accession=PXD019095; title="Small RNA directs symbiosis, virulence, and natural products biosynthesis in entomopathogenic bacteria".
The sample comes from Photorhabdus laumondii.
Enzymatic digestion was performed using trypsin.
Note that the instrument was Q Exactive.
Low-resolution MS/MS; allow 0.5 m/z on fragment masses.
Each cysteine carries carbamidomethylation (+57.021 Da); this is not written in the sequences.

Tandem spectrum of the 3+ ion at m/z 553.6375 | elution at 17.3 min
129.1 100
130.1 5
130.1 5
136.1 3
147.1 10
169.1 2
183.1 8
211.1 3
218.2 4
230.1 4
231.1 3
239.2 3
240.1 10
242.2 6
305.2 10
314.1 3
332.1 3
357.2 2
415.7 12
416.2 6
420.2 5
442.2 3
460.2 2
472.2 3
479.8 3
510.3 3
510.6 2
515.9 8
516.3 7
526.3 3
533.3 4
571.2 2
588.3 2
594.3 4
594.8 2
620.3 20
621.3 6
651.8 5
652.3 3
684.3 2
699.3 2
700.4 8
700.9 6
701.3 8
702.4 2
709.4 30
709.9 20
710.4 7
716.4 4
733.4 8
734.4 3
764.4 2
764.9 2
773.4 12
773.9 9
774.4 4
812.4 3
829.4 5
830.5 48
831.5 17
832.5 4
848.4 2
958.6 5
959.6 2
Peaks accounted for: 147.1 = y1 +K, 533.3 = y4 +EQE, 620.3 = y5 +S, 733.4 = y6 +L, 830.5 = y7 +P, 958.6 = y8 +Q, 479.8 = y8^2, 829.4 = b7, 129.1 = y1-18, 516.3 = y4-17, 211.1 = b2-18, 415.7 = y7^2 or b7^2, 621.3 = y5 isotope, 734.4 = y6 isotope, 831.5 = y7 isotope, 959.6 = y8 isotope
Ranked matches:
#1 VEVIFLQPLSEQEK - 99%
PTMs: none | Calculated mass: 1657.8927 Da | Precursor mass error: -1.2 ppm | Matched intensity: 50% | Bond coverage: 6 of 13 | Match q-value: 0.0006 | From protein: DUF4143 domain-containing protein (GPY51_12635, A0A6L9JNK0) | Position in protein: 124-137 | Organism: Photorhabdus laumondii | Residues whose order the peaks leave open: V1-L6, E11-E13